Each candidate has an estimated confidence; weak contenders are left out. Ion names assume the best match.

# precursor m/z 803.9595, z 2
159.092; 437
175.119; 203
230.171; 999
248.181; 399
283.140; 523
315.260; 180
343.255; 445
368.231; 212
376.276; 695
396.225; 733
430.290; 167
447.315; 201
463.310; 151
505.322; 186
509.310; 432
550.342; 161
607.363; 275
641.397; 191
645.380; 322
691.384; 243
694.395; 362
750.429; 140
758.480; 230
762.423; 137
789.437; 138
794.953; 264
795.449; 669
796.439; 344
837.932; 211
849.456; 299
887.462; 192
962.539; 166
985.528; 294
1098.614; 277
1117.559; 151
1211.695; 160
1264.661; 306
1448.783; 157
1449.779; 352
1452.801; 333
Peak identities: 230.171: cleaved tag, 315.260: a1, 343.255: b1, 376.276: y1, 430.290: b2, 505.322: y2, 645.380: b4, 691.384: y4, 762.423: y5, 794.953: prec-H2O++, 795.449: prec-NH3++, 849.456: y6, 962.539: y7, 1264.661: y10
Candidate sequences:
- [TMT6plex]-LSSQLSAGEEK[TMT6plex] [confident]
Modified residues: a TMT 6/10/11-plex tag on the N-terminus and a TMT 6/10/11-plex tag on K11
Formula: C63[13C]8H121N15[15N]2O24
Monoisotopic mass: 1605.8979 Da
Explained intensity: 41%
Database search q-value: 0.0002
Protein's organism: Rattus norvegicus
Neutral mass: 1605.904 Da

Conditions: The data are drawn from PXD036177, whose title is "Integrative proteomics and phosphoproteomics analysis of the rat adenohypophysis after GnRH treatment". The sample was sourced from Rattus norvegicus. Adenohypophysis lysed in 8 M urea, reduced, alkylated, trypsin digested, TMT labelled, high-pH reverse-phase fractionated, IMAC phosphopeptide enrichment; EASY-nLC 1200 nanoLC coupled to Q Exactive HF-X, DDA, MaxQuant. Sample conditions: material: adenohypophysis; multiplexed conditions: negative control and GnRH (gonadorelin) treated. The digest was prepared with trypsin. How were the ions fragmented? By HCD.